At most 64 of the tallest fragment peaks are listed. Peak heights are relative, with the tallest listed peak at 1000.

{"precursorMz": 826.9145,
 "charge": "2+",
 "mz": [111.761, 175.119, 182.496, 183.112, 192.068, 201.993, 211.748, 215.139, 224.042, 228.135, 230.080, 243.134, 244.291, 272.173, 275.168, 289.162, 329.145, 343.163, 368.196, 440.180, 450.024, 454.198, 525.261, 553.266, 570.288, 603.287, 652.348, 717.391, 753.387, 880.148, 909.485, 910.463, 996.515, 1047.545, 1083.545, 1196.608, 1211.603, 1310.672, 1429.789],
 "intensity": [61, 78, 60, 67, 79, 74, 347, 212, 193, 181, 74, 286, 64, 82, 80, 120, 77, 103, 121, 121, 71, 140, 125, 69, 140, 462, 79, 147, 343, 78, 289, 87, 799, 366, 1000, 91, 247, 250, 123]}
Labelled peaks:
175.119,y1+ +R
289.162,y2+ +N
652.348,y5+ +TYV
753.387,y6+ +T
909.485,y8+ +GV
996.515,y9+ +S
1083.545,y10+ +S
1310.672,y12+ +NL
228.135,b3+ +GAV
343.163,b4+ +D
570.288,b6+ +NL
440.180,b5-NH3+
553.266,b6-NH3+
329.145,int VDN
Possible peptides: {"GAVDNLSSGVTTYVNR": "firm, 99%"}
Error: -1.3 ppm
Explained intensity: 49%
Cleavages seen: 9 of 15
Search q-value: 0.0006
Source protein: Iron-sulfur cluster assembly protein SufD (sufD, O32165)
Organism: Bacillus subtilis
Specificity: one end was not made by the enzyme
Order not shown by the fragments: G1-V3, N5-L6, G9-V10, T12-V14

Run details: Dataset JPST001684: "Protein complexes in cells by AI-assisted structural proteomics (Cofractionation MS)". Species: Bacillus subtilis subsp. subtilis str. 168. The enzyme used for digestion was trypsin. MS instrument: Q Exactive.